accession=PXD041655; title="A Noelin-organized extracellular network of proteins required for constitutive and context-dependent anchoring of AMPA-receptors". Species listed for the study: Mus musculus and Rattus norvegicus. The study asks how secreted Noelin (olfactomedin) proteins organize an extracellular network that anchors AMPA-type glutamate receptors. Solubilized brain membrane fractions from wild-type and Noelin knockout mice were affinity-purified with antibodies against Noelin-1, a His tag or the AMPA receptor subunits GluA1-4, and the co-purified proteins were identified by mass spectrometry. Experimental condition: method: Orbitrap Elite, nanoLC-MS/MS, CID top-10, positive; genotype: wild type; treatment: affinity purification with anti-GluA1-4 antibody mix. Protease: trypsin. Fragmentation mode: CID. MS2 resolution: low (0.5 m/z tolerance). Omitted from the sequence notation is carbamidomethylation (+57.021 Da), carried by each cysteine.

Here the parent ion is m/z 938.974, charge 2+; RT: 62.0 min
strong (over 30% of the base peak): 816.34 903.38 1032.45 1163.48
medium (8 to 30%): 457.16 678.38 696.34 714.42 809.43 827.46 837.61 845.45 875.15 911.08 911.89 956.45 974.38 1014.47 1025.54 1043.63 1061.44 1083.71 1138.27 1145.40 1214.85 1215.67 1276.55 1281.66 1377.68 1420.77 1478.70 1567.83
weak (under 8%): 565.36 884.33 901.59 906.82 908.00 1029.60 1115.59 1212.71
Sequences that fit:
* TVVVTTIMESPYVM(ox)YK: 99%
Modified residues: oxidation on M14; Formula: C85H137N17O26S2; Calculated monoisotopic mass: 1875.9362 Da; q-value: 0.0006; Measured neutral mass: 1875.933 Da
Annotation: 457.16 [y3+] | 696.34 [b7-H2O+] | 714.42 [b7+] | 816.34 [y6+] | 827.46 [b8-H2O+] | 845.45 [b8+] | 903.38 [y7+] | 956.45 [b9-H2O+] | 974.38 [b9+] | 1014.47 [y8-H2O+] | 1032.45 [y8+] | 1061.44 [b10+] | 1145.40 [y9-H2O+] | 1163.48 [y9+] | 1276.55 [y10+] | 1377.68 [y11+] | 1420.77 [b13+] | 1478.70 [y12+] | 1567.83 [b14+]